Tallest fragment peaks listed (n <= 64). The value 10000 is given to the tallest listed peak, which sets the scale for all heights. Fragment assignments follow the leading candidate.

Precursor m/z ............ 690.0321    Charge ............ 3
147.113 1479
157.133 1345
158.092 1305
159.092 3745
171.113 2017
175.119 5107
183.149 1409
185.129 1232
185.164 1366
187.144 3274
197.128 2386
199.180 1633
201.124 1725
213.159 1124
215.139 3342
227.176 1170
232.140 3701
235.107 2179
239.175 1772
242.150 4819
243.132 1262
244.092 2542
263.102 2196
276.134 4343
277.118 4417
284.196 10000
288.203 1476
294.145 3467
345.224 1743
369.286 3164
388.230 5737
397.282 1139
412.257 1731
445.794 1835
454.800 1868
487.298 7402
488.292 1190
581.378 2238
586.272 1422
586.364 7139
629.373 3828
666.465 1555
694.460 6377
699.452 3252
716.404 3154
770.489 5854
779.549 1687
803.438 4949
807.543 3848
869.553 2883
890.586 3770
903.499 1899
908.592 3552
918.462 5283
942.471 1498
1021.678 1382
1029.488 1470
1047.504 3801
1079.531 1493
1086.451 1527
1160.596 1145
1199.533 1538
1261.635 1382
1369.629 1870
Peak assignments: 158.092 -> y1-17, 175.119 -> y1, 232.140 -> y2, 235.107 -> a2, 263.102 -> b2, 284.196 -> LVA internal, 388.230 -> y4, 397.282 -> LVAI internal, 487.298 -> y5, 586.364 -> y6, 699.452 -> y7, 770.489 -> y8, 869.553 -> y9, 903.499 -> y17^2, 1086.451 -> b9, 1199.533 -> b10, 1369.629 -> b12
Assignment: FDSSYDRNTLVAIVVGVGR [near certain, 99%]
Mods: none
Formula: C91H146N26O29
Intensity explained: 36%
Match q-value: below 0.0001
Residues whose order the peaks leave open: F1-D2, S3-T9, G16-V17

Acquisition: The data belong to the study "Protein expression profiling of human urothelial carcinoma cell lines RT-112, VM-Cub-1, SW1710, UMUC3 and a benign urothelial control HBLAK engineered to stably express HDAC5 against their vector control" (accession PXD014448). The analysed material came from Homo sapiens. Experimental condition: strain: SW1710; material: cultured cells; genotype: HDAC5 overexpression (lentiviral); health: urothelial carcinoma; medium: DMEM GlutaMAX with 10% fetal calf serum. The proteins underwent trypsin digestion. Fragmentation: HCD; instrument: Q Exactive.